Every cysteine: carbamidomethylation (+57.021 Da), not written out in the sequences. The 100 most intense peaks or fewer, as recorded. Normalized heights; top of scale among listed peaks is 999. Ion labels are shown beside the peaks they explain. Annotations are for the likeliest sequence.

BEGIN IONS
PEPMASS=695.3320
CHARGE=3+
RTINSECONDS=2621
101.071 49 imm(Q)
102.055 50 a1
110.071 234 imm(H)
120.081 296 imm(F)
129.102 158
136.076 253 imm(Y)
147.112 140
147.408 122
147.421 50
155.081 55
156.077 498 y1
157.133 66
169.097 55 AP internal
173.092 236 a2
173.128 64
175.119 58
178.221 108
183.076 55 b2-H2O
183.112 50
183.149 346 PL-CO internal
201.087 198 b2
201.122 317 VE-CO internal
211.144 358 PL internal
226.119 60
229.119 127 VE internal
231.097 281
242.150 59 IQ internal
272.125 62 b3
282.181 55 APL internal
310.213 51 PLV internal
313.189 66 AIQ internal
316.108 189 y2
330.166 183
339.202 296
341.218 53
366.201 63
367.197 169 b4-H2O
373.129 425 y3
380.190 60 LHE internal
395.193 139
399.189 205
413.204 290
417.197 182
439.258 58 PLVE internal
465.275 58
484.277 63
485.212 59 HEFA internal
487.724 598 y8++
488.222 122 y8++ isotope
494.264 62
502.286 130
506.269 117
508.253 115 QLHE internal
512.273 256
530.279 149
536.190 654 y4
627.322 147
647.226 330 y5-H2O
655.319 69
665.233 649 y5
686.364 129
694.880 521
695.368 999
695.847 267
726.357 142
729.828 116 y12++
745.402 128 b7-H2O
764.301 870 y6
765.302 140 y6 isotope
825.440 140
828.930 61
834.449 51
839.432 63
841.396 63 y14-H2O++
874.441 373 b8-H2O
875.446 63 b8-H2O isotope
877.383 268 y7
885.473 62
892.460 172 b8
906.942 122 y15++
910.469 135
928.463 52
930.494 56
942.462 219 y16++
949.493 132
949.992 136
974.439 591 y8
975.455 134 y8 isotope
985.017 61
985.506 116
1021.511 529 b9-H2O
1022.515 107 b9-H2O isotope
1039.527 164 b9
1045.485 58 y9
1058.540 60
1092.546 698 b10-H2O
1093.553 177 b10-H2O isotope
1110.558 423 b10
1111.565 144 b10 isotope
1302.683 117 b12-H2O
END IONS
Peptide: EAAIQLHEFAPLVEYGCH [90%]
Mods: only the fixed ones | Monoisotopic mass: 2082.9833 Da | Matched intensity: 65% | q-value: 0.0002 | Measured neutral mass: 2082.974 Da | Specificity: one end was not made by the enzyme

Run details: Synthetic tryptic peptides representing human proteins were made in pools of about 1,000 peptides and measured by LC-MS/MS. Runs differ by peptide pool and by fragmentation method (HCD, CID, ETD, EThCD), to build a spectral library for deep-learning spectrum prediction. The sample: run type: standard; material: synthetic tryptic peptide pool. Fragment spectra were generated by HCD and measured on Orbitrap Fusion ETD. Origin: chemical peptide synthesis.